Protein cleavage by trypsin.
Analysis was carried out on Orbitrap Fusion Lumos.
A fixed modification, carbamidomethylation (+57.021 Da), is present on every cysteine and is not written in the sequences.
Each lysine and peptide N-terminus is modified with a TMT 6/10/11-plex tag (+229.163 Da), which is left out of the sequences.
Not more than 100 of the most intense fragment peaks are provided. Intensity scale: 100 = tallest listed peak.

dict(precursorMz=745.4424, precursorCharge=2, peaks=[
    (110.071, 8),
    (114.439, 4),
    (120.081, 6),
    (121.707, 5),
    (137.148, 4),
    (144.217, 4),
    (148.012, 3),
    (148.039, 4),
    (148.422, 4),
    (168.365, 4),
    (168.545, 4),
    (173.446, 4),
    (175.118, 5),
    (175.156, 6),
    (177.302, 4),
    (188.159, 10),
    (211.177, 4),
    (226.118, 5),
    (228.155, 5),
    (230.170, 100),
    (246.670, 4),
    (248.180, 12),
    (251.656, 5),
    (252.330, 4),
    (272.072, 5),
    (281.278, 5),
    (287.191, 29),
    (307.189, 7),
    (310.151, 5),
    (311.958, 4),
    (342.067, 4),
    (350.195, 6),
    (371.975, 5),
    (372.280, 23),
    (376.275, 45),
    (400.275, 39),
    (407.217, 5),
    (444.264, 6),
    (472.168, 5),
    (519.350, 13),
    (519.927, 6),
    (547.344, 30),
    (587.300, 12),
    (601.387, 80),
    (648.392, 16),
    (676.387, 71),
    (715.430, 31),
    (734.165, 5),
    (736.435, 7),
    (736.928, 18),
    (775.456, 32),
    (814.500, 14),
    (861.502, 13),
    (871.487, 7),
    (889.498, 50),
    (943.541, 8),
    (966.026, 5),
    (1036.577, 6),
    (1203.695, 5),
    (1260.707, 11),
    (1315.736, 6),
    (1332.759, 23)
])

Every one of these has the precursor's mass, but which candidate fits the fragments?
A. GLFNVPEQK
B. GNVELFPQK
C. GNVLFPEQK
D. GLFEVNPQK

D, i.e. GLFEVNPQK.

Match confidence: 99%
What each peak is: 120.081 F immonium, 226.118 int PQ, 230.170 whole tag, 287.191 b(1), 372.280 a(2), 376.275 y(1), 400.275 b(2), 519.350 a(3), 547.344 b(3), 601.387 y(3), 648.392 a(4), 676.387 b(4), 715.430 y(4), 736.435 parent-H2O²⁺, 736.928 parent-NH3²⁺, 775.456 b(5), 814.500 y(5), 861.502 a(6), 871.487 b(6)-H2O, 889.498 b(6), 943.541 y(6), 1203.695 y(8)